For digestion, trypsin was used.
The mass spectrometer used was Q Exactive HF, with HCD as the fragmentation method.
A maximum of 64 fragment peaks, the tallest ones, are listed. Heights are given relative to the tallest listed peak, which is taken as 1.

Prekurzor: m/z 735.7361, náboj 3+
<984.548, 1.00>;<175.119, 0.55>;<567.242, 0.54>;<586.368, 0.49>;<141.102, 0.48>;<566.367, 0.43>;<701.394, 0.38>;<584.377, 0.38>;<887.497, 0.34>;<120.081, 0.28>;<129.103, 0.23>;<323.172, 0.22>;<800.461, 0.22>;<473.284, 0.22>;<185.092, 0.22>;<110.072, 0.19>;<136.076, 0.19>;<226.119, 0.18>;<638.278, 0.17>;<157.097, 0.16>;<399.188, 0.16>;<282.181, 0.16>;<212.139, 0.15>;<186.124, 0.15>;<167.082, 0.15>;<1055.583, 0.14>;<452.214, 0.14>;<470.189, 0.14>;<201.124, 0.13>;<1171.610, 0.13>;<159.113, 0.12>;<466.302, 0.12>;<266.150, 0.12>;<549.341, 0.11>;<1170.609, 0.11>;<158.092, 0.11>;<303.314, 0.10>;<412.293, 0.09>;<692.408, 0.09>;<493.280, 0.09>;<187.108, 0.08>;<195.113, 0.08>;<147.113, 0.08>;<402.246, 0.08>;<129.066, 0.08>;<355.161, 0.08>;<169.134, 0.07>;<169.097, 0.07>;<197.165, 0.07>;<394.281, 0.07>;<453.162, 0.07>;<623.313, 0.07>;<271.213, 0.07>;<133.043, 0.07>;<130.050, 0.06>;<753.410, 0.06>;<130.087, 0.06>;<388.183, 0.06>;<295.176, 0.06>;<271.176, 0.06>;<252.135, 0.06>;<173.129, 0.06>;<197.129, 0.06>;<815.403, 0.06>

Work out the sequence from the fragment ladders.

From precursor m/z 735.7361 and charge 3+, the neutral mass comes to 2204.186 Da.

y ladder as read from the C-terminus, with water plus a proton (19.018) as the base:
y1 175.119: +156.101 = R
y3 402.246: +227.127 = possibly A + R, or L/I + N, or Q + V (order not shown)
y4 473.284: +71.038 = A
y5 586.368: +113.084 = L/I
y6 701.394: +115.026 = D
y7 800.461: +99.067 = V
y8 887.497: +87.036 = S
y9 984.548: +97.051 = P
y10 1055.583: +71.035 = A
y11 1170.609: +115.026 = D
The last y ion falls 1034.58 short of MH+, which corresponds to a gap, left open

Reading from the N-terminal end, the b series starts at a proton (1.007):
b1 186.124: +185.117 = K with the terminal +57.02
b3 412.293: +226.169 = perhaps L/I + L/I
b5 584.377: +172.084 = possibly A + T (order not shown)

The complement of y 1170.609 lies 451.22 from b 584.377: a gap, left open

What the steps support is (+57.02)-K(226.169 Da)(172.084 Da)(451.22 Da)DAPSVDLA(227.127 Da)R; they leave the rest open. I and L are not distinguished.

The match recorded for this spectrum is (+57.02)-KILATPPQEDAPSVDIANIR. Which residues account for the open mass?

The gap of 226.169 is IL, calculated 226.168.
The gap of 172.084 is AT, calculated 172.085.
The gap of 451.22 is PPQE, calculated 451.207.
The gap of 227.127 is NI, calculated 227.127.
The peptide's calculated mass is 2204.180 Da.

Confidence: 0.85
Marked peaks: 175.119 y1, 402.246 y3, 473.284 y4, 586.368 y5, 701.394 y6, 800.461 y7, 887.497 y8, 984.548 y9, 1055.583 y10, 1170.609 y11, 186.124 b1, 412.293 b3, 584.377 b5, 158.092 y1-NH3, 271.176 y2-NH3, 282.181 b2-NH3, 141.102 b2-H2O^2+, 394.281 b3-H2O, 466.302 b4-NH3, 566.367 b5-H2O, 271.213 a2, 157.097 int. PS-CO, 159.113 int. SV-CO, 167.082 int. PS-H2O, 169.097 int. AP, 185.092 int. PS, 187.108 int. SV, 195.113 int. PP, 226.119 int. PQ, 323.172 int. PPQ, 355.161 int. PQE, 399.188 int. PSVD, 452.214 int. PPQE, 470.189 int. PQED, 567.242 int. PPQED, 638.278 int. PPQEDA, 1171.610 y11 iso1